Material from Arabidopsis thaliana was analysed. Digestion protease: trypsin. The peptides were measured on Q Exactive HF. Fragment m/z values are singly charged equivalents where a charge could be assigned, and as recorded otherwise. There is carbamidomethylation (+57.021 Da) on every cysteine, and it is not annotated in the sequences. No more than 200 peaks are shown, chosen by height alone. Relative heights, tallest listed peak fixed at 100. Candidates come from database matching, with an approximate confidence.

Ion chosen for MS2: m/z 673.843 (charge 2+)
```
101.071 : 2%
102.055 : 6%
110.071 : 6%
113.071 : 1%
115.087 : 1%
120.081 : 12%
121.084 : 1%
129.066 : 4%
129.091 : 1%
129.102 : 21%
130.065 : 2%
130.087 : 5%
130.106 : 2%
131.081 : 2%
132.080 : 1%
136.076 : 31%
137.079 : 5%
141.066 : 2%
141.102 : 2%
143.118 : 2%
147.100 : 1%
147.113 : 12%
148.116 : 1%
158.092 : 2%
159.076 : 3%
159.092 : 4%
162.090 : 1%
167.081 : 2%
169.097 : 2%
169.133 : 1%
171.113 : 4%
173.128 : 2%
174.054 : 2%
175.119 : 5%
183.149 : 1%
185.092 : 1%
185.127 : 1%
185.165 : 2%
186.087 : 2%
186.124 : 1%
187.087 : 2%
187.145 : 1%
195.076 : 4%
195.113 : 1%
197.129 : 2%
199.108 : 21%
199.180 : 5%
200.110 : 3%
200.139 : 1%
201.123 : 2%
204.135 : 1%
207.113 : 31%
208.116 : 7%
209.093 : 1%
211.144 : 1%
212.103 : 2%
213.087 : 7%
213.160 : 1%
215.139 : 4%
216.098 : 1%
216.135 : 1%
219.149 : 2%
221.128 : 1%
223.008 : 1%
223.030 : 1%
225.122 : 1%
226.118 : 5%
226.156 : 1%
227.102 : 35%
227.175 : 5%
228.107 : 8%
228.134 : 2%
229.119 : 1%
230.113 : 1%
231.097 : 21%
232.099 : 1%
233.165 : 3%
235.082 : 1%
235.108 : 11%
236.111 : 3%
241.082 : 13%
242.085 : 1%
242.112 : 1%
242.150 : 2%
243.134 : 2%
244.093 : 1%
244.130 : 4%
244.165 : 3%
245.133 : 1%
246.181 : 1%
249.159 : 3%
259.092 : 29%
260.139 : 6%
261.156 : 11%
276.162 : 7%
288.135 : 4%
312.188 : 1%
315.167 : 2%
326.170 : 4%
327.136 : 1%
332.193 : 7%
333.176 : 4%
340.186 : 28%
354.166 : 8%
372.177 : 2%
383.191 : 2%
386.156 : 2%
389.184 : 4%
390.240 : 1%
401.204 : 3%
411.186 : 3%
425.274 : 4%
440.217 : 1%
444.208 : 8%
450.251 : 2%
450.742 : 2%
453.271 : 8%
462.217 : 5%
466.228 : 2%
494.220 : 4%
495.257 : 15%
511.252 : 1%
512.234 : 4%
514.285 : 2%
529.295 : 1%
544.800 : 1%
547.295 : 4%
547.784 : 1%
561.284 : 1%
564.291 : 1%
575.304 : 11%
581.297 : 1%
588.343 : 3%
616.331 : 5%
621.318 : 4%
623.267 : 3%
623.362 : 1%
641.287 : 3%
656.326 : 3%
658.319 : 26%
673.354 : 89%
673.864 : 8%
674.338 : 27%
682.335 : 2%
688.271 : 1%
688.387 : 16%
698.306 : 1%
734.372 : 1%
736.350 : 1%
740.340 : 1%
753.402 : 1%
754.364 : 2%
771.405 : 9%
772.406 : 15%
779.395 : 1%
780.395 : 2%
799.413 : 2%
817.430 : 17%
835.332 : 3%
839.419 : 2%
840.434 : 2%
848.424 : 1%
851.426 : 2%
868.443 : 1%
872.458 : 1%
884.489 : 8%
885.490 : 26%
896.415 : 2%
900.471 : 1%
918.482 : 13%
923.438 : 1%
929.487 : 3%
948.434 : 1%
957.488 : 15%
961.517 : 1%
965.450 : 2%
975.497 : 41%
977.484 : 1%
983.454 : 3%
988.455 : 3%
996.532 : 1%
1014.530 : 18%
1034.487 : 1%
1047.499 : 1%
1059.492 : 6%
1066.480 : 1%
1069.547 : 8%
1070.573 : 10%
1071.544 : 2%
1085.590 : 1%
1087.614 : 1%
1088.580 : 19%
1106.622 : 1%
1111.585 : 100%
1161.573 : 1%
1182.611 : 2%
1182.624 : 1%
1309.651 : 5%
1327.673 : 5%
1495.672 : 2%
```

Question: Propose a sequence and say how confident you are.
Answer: EELGTELLT(fo)GEK, probability 90%

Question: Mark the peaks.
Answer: 147.113 (y(1)) | 333.176 (y(3)) | 462.217 (y(4)) | 575.304 (y(5)) | 688.387 (y(6)) | 817.430 (y(7)) | 918.482 (y(8)) | 975.497 (y(9)) | 1088.580 (y(10)) | 544.800 (y(10)^2) | 259.092 (b(2)) | 372.177 (b(3)) | 129.102 (y(1)-18) | 130.087 (y(1)-17) | 315.167 (y(3)-18) | 444.208 (y(4)-18) | 799.413 (y(7)-18) | 900.471 (y(8)-18) | 957.488 (y(9)-18) | 1070.573 (y(10)-18) | 241.082 (b(2)-18) | 354.166 (b(3)-18) | 411.186 (b(4)-18) | 512.234 (b(5)-18) | 754.364 (b(7)-18) | 102.055 (a(1)) | 231.097 (a(2)) | 401.204 (int(ELGT)) | 130.106 (y(1)-18 M+1) | 148.116 (y(1) M+1) | 232.099 (a(2) M+1) | 242.085 (b(2)-18 M+1)

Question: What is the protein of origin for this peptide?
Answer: Phenylalanine ammonia-lyase 1 (PAL1, P35510), residues 675 to 686 (shared; other genes: 1).

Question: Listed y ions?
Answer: y1, y3, y4, y5, y6, y7, y8, y9 and y10.

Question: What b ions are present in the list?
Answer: b2 and b3.

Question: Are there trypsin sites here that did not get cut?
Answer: The peptide contains none.